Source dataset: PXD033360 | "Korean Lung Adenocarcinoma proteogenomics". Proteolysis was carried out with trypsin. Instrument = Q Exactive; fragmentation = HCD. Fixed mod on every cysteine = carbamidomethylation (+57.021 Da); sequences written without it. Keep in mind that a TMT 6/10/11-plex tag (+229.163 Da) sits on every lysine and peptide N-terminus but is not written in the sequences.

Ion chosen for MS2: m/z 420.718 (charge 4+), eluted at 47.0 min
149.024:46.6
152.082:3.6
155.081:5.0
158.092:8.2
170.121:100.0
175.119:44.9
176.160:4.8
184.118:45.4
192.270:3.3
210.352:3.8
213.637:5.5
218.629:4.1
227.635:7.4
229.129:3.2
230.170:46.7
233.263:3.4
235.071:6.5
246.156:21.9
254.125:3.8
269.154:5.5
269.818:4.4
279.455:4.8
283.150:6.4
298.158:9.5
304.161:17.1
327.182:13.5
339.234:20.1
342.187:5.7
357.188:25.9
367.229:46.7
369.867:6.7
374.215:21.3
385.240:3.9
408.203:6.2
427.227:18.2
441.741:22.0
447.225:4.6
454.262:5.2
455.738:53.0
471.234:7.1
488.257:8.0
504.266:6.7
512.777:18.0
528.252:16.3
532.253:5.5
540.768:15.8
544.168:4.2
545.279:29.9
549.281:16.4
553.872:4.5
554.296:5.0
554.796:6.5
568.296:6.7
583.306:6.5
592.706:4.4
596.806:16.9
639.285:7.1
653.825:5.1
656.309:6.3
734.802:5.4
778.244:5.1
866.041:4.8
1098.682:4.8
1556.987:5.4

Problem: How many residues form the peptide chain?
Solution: 13 residues in total.

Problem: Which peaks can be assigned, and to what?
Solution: 175.119 [y1]; 246.156 [y2]; 374.215 [y3]; 488.257 [y4]; 545.279 [y5]; 549.281 [y10^2]; 367.229 [b1]; 184.118 [b1^2]; 454.262 [b2]; 227.635 [b2^2]; 583.306 [b3]; 427.227 [b5^2]; 455.738 [b6^2]; 304.161 [b6^3]; 504.266 [b7^2]; 568.296 [b8^2]; 596.806 [b9^2]; 653.825 [b10^2]; 158.092 [y1-NH3]; 229.129 [y2-NH3]; 357.188 [y3-NH3]; 471.234 [y4-NH3]; 528.252 [y5-NH3]; 656.309 [y6-NH3]; 540.768 [y10-NH3^2]; 218.629 [b2-H2O^2]; 283.150 [b3-H2O^2]; 447.225 [b6-NH3^2]; 339.234 [a1]; 155.081 [internal GP]; 230.170 [intact tag]

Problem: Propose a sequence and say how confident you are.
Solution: HSENRGPQGNQAR
Posterior probability: 99%

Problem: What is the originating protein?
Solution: Autophagy-related protein 2 homolog B (ATG2B, Q96BY7), residues 651 to 663.

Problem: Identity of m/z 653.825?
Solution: mz=653.825; ion=b10^2; description=the first 10 residues (HSENRGPQGN), charge 2+

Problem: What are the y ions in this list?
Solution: y1, y2, y3, y4, y5 and y10.